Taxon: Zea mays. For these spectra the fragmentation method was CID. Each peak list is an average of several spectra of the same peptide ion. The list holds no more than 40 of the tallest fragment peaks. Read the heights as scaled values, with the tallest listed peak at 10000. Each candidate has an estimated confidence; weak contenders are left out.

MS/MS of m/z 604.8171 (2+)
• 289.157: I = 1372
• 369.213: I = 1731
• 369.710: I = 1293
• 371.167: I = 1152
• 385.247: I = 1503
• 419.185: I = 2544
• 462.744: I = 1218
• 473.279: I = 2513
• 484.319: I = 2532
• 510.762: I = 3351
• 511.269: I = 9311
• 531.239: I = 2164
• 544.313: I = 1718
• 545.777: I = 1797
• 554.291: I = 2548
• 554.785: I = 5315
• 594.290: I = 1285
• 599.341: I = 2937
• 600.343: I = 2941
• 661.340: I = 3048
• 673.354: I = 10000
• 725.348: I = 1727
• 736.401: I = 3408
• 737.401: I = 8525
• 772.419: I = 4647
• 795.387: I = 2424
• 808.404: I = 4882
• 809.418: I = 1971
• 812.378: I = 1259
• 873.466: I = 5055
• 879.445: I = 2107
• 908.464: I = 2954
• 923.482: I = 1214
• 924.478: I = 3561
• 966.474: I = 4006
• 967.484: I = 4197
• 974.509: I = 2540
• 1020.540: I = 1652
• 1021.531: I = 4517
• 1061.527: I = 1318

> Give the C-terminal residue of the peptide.
Arginine, R.

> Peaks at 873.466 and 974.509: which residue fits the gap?
The separation is 101.043, consistent with threonine (T) at residue mass 101.048.

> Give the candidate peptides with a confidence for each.
FSTTVEAALNR (0.99)

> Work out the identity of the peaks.
* 289.157 = y2 +NR
* 473.279 = y4 +AL
* 544.313 = y5 +A
* 673.354 = y6 +E
* 772.419 = y7 +V
* 873.466 = y8 +T
* 974.509 = y9 +T
* 419.185 = b4-H2O

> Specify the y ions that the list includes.
y2, y4, y5, y6, y7, y8 and y9.

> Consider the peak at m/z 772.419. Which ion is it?
The ion y7 gives the peak at m/z 772.419; it corresponds to the last 7 residues (VEAALNR), charge 1+.

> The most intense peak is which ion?
The peak at m/z 673.354 is the ion y6, which here means the last 6 residues (EAALNR), charge 1+.